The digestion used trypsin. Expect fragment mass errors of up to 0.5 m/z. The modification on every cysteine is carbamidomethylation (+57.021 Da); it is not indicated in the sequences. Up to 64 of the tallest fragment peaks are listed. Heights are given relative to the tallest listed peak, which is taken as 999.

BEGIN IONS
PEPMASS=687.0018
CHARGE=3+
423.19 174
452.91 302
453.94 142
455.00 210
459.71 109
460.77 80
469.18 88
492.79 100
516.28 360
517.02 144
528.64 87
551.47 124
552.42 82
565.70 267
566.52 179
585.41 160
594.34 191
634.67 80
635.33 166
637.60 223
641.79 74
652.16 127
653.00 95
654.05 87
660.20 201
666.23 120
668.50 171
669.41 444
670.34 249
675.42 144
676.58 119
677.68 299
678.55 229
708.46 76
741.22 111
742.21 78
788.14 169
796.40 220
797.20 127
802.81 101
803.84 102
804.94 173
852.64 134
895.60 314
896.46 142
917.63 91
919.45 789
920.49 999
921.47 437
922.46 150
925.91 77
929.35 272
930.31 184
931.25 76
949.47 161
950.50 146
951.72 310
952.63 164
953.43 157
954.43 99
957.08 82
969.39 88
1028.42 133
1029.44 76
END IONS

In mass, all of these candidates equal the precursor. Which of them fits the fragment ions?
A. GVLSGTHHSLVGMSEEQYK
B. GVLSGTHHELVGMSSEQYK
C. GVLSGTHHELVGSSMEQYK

The answer is B. Counting the matched b and y ions gives 5 for A, 14 for B and 12 for C.

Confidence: confident, 99%
Annotation: 459.71 -> b9(2+) | 516.28 -> b10(2+) | 565.70 -> b11(2+) | 594.34 -> b12(2+) | 741.22 -> y6 | 895.60 -> y16(2+) | 929.35 -> y8 | 930.31 -> y8 isotope | 951.72 -> y17(2+) | 957.08 -> b18(2+) | 1028.42 -> y9 | 1029.44 -> y9 isotope